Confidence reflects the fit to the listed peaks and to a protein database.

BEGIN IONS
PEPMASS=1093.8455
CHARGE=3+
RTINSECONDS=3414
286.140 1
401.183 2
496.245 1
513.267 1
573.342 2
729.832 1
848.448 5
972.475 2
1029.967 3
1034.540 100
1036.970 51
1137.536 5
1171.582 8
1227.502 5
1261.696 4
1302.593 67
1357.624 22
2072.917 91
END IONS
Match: VADLNYPSFSIPMETAWGEHADSSTPTVTR
Confidence in the match: probable
Modified residues: none
Formula: C144H215N37O49S
Theoretical neutral mass: 3278.5190 Da
Precursor mass error: -1.3 ppm
Share of listed intensity explained: 67%
Order taken from the database: V1-D3, L4-N5, P7-I11, P12-W17, G18-E19, H20-D22, S23-T25, P26-R30
Identified fragments: 286.140 is b3, 496.245 is b5-NH3, 513.267 is b5, 573.342 is y5, 848.448 is y8, 1036.970 is y19++, 1171.582 is y11, 1302.593 is y24++, 1357.624 is y13, 2072.917 is y19

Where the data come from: Digestion was done with trypsin. Measured on Q Exactive.